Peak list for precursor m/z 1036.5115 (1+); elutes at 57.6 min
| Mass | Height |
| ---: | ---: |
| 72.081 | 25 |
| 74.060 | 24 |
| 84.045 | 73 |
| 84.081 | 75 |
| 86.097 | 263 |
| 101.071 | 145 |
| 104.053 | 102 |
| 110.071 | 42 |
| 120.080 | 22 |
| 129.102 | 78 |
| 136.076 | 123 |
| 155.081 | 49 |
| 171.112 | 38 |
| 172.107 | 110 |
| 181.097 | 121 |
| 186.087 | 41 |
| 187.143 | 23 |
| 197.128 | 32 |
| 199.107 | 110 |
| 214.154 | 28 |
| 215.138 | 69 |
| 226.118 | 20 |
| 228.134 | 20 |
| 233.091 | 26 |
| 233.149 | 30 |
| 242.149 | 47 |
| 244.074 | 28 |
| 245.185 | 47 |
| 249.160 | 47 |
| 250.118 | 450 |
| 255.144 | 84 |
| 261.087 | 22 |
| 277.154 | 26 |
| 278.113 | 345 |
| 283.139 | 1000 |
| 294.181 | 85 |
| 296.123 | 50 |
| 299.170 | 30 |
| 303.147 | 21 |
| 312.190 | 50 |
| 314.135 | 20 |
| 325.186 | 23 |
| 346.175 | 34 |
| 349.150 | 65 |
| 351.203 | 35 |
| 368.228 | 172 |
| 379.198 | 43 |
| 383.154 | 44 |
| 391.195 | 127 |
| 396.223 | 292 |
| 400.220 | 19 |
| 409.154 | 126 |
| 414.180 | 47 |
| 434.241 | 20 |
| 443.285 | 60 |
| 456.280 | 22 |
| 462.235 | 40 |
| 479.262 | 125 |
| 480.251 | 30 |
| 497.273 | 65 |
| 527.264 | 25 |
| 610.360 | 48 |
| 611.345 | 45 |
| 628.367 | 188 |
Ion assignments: 233.15 is y2, 628.37 is y6, 278.11 is b2, 409.15 is b3, 215.14 is y2-H2O, 456.28 is y4-H2O, 610.36 is y6-H2O, 611.35 is y6-NH3, 250.12 is a2, 283.14 is PGQ internal, 299.17 is GQL internal, 396.22 is PGQL internal, 400.22 is GQLT internal, 414.18 is MPGQ internal, 497.27 is PGQLT internal, 74.06 is imm. T, 84.05 is imm. Q-NH3, 86.10 is imm. L/I, 101.07 is imm. Q, 104.05 is imm. M, 136.08 is imm. Y
Best match: NYMPGQLTI (confidence 0.90)
Cleavages seen: 3 of 8
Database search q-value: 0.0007
Precursor neutral mass: 1035.504 Da
Order not fixed by the main ion series: N1-Y2, P4-L7, T8-I9

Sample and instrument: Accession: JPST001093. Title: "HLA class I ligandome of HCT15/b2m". The analysed material came from Homo sapiens. The peptides went into the measurement without being digested by a protease. Note that the instrument was Q Exactive.